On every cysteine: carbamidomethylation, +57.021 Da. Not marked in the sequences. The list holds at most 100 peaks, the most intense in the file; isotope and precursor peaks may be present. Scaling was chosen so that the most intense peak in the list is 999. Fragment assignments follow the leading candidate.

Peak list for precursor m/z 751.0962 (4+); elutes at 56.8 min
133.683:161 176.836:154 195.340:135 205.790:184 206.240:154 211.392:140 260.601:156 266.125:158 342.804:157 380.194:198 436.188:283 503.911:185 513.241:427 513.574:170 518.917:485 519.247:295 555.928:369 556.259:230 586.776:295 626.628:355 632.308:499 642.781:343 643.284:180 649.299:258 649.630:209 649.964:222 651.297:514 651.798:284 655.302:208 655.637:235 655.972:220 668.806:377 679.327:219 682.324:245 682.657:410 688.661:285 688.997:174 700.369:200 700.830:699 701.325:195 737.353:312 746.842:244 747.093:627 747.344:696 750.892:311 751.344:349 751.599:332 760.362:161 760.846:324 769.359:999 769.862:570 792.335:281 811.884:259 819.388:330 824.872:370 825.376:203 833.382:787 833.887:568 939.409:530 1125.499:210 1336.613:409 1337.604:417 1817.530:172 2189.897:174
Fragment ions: no assignments
First choice: unidentified
Measured neutral mass: 3000.356 Da

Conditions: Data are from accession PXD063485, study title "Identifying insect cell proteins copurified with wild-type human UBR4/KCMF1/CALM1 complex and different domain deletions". The sample was taken from Trichoplusia ni. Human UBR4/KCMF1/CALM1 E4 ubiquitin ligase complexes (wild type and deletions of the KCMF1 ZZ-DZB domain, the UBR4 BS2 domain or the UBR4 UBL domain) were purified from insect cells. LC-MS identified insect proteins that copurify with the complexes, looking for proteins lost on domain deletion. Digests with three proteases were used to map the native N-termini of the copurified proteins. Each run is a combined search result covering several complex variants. The sample: strain: High Five cells; material: purified recombinant human UBR4/KCMF1/CALM1 complex with copurified insect proteins; extract: HisTrap affinity and size-exclusion purification. Proteolysis was carried out with trypsin. Instrument used: Orbitrap Exploris 480. Fragmentation used: HCD.